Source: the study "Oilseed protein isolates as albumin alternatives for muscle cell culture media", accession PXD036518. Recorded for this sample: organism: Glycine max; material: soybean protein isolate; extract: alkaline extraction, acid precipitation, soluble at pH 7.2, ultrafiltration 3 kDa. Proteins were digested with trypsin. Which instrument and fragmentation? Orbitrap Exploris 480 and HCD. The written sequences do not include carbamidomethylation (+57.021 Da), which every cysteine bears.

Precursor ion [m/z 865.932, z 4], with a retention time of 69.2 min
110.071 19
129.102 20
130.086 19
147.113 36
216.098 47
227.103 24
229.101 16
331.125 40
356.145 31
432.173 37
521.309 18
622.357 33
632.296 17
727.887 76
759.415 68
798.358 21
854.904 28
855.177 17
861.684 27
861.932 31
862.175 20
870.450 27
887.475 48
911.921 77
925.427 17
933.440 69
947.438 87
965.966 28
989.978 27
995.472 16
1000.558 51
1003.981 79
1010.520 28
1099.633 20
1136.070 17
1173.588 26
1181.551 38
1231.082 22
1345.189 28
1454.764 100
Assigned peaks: nothing assigned
Putative peptide: no peptide assigned